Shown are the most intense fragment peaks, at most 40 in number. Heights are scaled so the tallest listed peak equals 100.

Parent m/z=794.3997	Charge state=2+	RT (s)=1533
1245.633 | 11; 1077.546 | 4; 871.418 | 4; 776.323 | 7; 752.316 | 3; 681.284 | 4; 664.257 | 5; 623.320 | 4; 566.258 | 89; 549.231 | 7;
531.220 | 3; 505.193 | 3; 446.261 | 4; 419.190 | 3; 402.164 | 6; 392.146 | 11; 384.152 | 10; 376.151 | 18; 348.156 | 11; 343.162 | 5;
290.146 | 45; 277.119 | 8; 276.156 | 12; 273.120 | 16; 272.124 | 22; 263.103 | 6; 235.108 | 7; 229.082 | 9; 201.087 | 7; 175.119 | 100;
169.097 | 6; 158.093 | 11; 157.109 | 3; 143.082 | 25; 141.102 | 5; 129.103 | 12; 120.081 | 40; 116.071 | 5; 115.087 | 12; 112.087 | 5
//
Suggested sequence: AAEAPASSEQTVAVKE - very likely
Elemental formula: C66H110N18O27
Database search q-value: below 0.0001
Source protein: Brain abundant membrane attached signal protein 1 (BASP1, A0ABI7YMM6)
Order not shown by the fragments: P5-A6, S7-V12, A13-V14, K15-E16
Fragment annotation: 115.087 (a2) | 143.082 (b2) | 272.124 (b3) | 276.156 (y2) | 343.162 (b4) | 446.261 (y4) | 623.320 (y12 2+) | 1077.546 (y10) | 1245.633 (y12)

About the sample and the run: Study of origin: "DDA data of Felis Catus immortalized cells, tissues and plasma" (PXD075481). Sample: Felis catus. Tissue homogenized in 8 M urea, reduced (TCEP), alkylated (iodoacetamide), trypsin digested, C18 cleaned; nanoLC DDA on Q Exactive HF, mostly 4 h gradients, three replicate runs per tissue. Experimental condition: material: brain tissue; health: healthy. For digestion, trypsin was used. Instrument: Q Exactive HF (fragmentation by HCD).